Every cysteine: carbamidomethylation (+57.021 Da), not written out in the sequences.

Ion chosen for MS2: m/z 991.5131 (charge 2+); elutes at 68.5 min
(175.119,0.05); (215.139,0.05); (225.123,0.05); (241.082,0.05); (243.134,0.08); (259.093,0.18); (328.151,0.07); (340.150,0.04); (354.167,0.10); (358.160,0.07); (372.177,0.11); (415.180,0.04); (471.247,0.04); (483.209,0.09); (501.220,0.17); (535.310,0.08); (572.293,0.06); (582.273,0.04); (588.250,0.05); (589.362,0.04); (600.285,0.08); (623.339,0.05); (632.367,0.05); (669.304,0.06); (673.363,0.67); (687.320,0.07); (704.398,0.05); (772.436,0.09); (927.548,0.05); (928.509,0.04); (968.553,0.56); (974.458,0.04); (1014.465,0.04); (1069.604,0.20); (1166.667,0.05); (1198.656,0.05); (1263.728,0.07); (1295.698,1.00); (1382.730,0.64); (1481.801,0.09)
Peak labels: 175.12 [y1 +R]; 673.36 [y6]; 772.44 [y7 +V]; 968.55 [y9 +PV]; 1069.60 [y10 +T]; 535.31 [y10(2+)]; 1198.66 [y11 +E]; 1295.70 [y12 +P]; 1382.73 [y13 +S]; 1481.80 [y14 +V]; 243.13 [b2 +EL]; 372.18 [b3 +E]; 501.22 [b4 +E]; 600.29 [b5 +V]; 687.32 [b6 +S]; 1014.47 [b9 +PET]; 225.12 [b2-H2O]; 354.17 [b3-H2O]; 483.21 [b4-H2O]; 582.27 [b5-H2O]; 669.30 [b6-H2O]; 215.14 [a2]; 572.29 [a5]; 241.08 [int EE-H2O]; 259.09 [int EE]; 328.15 [int PET]; 340.15 [int EEV-H2O]; 358.16 [int EEV]; 415.18 [int SPET]; 471.25 [int LEEV]; 623.34 [int PETPVV]
Hits:
  ELEEVSPETPVVPATTQR (high)
Modifications: none
Precursor error: +5.7 ppm
Intensity explained: 92%
Cleavages seen: 11 of 17
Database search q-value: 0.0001
Source protein: Plectin (PLEC, Q15149)
Measured neutral mass: 1981.012 Da
Stretches of unproven order: E1-L2, P10-V11, P13-Q17

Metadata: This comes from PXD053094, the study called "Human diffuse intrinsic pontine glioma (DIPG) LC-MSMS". Sample from Homo sapiens. Conditions of this sample: material: anti-Flag immunoprecipitate from whole-cell lysate; extract: Flag affinity pull-down, SDS-PAGE gel bands. The digest was prepared with trypsin. Which instrument and fragmentation? Q Exactive HF and HCD.